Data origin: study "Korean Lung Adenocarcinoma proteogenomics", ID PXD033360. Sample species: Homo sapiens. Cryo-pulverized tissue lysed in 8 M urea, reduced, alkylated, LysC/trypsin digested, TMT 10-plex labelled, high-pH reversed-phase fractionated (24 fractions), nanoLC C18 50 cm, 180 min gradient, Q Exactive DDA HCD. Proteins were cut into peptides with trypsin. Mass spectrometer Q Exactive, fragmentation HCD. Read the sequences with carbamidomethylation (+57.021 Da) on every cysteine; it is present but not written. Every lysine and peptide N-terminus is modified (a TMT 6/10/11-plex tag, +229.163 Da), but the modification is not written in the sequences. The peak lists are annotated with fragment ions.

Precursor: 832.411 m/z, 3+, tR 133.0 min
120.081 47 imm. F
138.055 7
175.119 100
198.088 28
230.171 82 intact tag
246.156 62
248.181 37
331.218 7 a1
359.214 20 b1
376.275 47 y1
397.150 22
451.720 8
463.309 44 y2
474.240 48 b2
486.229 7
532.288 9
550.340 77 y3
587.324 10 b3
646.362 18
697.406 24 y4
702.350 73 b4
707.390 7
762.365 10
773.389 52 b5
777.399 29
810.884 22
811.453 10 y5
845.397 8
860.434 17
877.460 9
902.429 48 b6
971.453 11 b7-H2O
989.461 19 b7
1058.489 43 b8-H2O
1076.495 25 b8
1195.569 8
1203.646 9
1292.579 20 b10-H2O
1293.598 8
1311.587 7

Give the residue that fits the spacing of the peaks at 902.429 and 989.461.
Spacing 87.032 -> serine (S), residue mass 87.032.

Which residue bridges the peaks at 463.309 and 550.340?
The difference is 87.031, which corresponds to serine (S), residue mass 87.032.

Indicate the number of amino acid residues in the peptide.
It contains 18 residues.

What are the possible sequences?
{"EDIDAESSFSLNM[Oxidation]NFSSK": "highly likely, 90%"}

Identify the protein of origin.
Cullin-2 (CUL2, Q13617), residues 630 to 647.

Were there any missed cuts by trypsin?
There are none.

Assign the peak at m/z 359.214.
m/z 359.214 is due to b1, that is, the first residue (E), charge 1+.

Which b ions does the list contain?
b1, b2, b3, b4, b5, b6, b7 and b8.